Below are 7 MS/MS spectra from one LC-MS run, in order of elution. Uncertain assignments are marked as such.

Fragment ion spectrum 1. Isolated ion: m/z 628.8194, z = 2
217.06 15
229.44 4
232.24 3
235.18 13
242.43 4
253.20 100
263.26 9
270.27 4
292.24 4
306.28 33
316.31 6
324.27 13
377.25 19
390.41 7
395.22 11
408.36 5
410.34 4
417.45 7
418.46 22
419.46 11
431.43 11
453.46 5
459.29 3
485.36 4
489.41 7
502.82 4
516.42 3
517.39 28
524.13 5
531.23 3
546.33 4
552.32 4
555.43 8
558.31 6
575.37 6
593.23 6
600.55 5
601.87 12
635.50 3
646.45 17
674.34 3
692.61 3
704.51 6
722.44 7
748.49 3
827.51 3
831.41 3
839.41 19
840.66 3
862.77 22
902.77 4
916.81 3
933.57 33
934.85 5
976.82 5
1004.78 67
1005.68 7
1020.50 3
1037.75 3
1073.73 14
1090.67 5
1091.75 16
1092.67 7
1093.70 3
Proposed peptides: {"(itraq8)-IVESEAASM(ox)": 0.99}
Precursor mass error: -2.4 ppm
Source protein: 26S proteasome non-ATPase regulatory subunit 10 (Psmd10, A0A8I5ZXW8)
Position in protein: 223-231
Neutral mass: 1255.624 Da
Peaks accounted for: 235.18 (y2-H2O), 253.20 (y2), 306.28 (y3-H2O), 324.27 (y3), 377.25 (y4-H2O), 390.41 (a1), 395.22 (y4), 418.46 (b1), 489.41 (a2), 517.39 (b2), 646.45 (b3), 722.44 (y7-H2O), 839.41 (y8), 862.77 (b5), 933.57 (b6), 1004.78 (b7), 1005.68 (b7 13C), 1073.73 (b8-H2O), 1091.75 (b8), 1092.67 (b8 13C)

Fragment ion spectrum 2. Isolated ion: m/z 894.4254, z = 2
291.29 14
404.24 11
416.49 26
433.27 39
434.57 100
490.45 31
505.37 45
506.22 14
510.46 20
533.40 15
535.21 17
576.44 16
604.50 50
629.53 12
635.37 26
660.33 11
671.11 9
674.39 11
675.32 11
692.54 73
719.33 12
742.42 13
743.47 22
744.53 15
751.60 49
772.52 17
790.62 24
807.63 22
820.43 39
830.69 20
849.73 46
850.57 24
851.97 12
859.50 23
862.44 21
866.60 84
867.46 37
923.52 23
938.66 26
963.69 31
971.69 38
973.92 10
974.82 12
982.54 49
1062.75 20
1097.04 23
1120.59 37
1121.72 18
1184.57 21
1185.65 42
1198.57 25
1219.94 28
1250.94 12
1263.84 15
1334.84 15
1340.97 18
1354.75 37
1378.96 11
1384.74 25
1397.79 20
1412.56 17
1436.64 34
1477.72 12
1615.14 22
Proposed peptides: {"(itraq8)-EAVFDDDM(ox)EQLR": 0.80}
Neutral mass: 1786.836 Da
Peaks accounted for: 404.24 (y6++), 416.49 (y3), 434.57 (b1), 505.37 (b2), 506.22 (b2 13C), 510.46 (y8-H2O++), 576.44 (a3), 604.50 (b3), 674.39 (y5-H2O), 692.54 (y5), 751.60 (b4), 807.63 (y6), 866.60 (b5), 867.46 (b5 13C), 963.69 (b6-H2O), 1184.57 (y9), 1354.75 (y11)

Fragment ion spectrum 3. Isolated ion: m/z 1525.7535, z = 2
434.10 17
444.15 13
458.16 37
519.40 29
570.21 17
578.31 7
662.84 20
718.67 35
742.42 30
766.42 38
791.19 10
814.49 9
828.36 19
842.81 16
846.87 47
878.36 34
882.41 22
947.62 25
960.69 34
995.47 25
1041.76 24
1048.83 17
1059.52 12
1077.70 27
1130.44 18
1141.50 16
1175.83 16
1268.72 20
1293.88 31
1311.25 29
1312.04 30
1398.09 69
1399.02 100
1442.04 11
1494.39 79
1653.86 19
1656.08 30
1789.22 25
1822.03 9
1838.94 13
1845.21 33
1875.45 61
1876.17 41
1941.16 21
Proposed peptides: {"(ac)-M(ox)EDIDQSSLVSSSTDSPPRPPPAFK(itraq8)": 0.90}
Precursor mass error: +2.2 ppm
Source protein: Reticulon-4 (Rtn4, Q9JK11)
Position in protein: 1-25
Neutral mass: 3049.492 Da
Peaks accounted for: 434.10 (b3), 519.40 (a4), 766.42 (y4), 947.62 (b8-NH3), 960.69 (y6), 1059.52 (b9-H2O), 1077.70 (b9), 1311.25 (y9), 1398.09 (y10), 1653.86 (b15), 1875.45 (y15)

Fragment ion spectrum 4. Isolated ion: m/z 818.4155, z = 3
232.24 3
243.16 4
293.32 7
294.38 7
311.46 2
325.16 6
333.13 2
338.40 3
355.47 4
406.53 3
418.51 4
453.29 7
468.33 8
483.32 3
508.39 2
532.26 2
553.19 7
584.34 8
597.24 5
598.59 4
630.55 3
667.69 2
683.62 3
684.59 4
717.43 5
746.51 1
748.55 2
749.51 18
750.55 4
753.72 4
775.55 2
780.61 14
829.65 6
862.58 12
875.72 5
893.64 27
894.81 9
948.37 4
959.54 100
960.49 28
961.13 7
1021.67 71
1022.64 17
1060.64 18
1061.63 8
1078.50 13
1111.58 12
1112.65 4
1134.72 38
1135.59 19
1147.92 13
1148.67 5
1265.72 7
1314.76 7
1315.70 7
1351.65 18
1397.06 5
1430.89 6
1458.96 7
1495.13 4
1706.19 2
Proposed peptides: {"(itraq8)-TNM(ox)LLQLDGSTPIC(cam)EDIGR": 0.99}
Precursor mass error: +0.1 ppm
Source protein: Mitochondrial-processing peptidase subunit beta (Pmpcb, Q03346)
Position in protein: 406-424
Neutral mass: 2452.225 Da
Peaks accounted for: 232.24 (y2), 406.53 (b1), 749.51 (y6), 750.55 (y6 13C), 780.61 (b4), 862.58 (y7), 875.72 (b5-H2O), 893.64 (b5), 894.81 (b5 13C), 959.54 (y8), 960.49 (y8 13C), 1021.67 (b6), 1022.64 (b6 13C), 1060.64 (y9), 1061.63 (y9 13C), 1111.58 (b17++), 1134.72 (b7), 1135.59 (b7 13C), 1147.92 (y10)

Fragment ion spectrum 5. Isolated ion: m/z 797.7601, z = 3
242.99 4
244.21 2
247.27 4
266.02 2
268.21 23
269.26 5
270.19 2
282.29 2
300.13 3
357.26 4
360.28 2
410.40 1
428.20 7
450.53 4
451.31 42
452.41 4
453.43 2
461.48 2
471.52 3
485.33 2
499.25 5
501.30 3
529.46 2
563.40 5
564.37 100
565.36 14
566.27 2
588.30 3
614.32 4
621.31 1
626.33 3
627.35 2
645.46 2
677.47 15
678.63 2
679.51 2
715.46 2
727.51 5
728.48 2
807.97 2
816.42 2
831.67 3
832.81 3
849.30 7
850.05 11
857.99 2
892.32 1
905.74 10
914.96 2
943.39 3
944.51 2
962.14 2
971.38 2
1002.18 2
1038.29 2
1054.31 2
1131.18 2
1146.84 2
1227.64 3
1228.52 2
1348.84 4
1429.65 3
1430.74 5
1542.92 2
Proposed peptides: {"(ac)-AEGGAADLDTQRSDIATLLK(itraq8)": 0.99}
Precursor mass error: -0.5 ppm
Source protein: Ubiquitin carboxyl-terminal hydrolase 15 (Usp15, Q9R085)
Position in protein: 2-21
Neutral mass: 2390.258 Da
Peaks accounted for: 242.99 (b2), 300.13 (b3), 357.26 (b4), 428.20 (b5), 451.31 (y1), 452.41 (y1 13C), 499.25 (b6), 564.37 (y2), 565.36 (y2 13C), 677.47 (y3), 678.63 (y3 13C), 727.51 (b8), 728.48 (b8 13C), 831.67 (y5-H2O), 905.74 (b18-H2O++), 943.39 (b10), 944.51 (b10 13C), 1227.64 (b12), 1228.52 (b12 13C), 1429.65 (b14), 1542.92 (b15)

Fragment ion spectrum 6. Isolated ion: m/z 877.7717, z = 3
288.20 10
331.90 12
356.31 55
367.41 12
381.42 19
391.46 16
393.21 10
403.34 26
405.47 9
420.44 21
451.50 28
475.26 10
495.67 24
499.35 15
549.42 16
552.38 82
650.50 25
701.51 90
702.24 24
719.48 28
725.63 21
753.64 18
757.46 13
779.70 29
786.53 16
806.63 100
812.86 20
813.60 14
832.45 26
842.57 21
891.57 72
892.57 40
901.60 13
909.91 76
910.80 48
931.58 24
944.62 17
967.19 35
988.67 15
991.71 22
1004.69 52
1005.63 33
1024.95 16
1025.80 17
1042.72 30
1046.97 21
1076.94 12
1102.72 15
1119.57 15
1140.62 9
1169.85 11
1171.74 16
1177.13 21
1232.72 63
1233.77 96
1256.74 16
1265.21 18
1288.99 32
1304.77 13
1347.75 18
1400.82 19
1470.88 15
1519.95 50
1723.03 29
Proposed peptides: no peptide assigned
Neutral mass: 2630.293 Da

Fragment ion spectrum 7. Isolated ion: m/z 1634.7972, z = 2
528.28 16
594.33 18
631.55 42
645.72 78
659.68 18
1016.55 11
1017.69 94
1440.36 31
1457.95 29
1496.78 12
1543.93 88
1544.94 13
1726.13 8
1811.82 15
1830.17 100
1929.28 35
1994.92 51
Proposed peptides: {"(itraq8)-QLIIEDPYYGNDSDFEVVYQQC(cam)LR": 0.60}
Neutral mass: 3267.580 Da
Peaks accounted for: 528.28 (b2-H2O), 631.55 (a3), 659.68 (b3), 1016.55 (b6), 1496.78 (b10), 1543.93 (y12), 1544.94 (y12 13C), 1726.13 (b12), 1811.82 (y15-H2O), 1830.17 (y15)

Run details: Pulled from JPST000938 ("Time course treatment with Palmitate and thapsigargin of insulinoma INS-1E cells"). Taxon: Rattus rattus. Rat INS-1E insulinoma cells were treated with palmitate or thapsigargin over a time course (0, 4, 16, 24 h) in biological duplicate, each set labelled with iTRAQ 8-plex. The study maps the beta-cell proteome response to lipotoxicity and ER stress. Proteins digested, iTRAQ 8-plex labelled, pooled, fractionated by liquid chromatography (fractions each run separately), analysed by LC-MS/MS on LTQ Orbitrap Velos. Sample conditions: material: INS-1E insulinoma cells; strain: INS-1E. Cleavage enzyme: trypsin. Data were collected with CID fragmentation on LTQ Orbitrap Velos. Expect fragment mass errors of up to 0.5 m/z.